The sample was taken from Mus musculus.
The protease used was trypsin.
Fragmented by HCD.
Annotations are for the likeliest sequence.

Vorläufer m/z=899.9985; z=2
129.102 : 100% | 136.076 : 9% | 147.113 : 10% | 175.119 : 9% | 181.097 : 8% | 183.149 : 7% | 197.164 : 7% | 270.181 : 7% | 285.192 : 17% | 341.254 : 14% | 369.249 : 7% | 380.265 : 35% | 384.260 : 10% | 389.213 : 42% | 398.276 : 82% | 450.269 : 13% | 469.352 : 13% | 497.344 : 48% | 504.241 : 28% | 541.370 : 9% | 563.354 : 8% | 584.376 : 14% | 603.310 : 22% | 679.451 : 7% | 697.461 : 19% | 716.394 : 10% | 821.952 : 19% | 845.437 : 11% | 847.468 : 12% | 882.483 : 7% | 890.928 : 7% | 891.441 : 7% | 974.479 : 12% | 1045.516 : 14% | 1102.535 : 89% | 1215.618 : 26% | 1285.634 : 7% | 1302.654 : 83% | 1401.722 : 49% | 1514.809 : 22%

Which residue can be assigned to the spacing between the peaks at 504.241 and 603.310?
A residue mass of 99.068, that of valine (V), matches the observed gap of 99.069.

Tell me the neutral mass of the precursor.
1797.982 Da, found by subtracting 1.00728 from the m/z and multiplying the difference by 2.

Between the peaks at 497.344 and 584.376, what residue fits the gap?
It works out to 87.032, which fits serine (S) (residue mass 87.032).

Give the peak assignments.
147.11 y1+, 389.21 y4+, 504.24 y5+, 603.31 y6+, 716.39 y7+, 845.44 y8+, 974.48 y9+, 1045.52 y10+, 1102.54 y11+, 1215.62 y12+, 1302.65 y13+, 1401.72 y14+, 1514.81 y15+, 821.95 y16++, 285.19 b3+, 398.28 b4+, 497.34 b5+, 584.38 b6+, 697.46 b7+, 1285.63 y13-NH3+, 380.27 b4-H2O+, 679.45 b7-H2O+, 129.10 a2+, 469.35 a5+, 341.25 VKL internal

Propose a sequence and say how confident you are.
GVKLVSIGAEEIVDGNAK (0.99)

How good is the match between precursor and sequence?
Calculation gives m/z 899.9991, hence an error of -0.7 ppm.

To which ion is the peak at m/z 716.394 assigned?
What appears at m/z 716.394 is y7+, namely the last 7 residues (IVDGNAK), charge 1+.

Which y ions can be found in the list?
y1, y4, y5, y6, y7, y8, y9, y10, y11, y12, y13, y14, y15 and y16.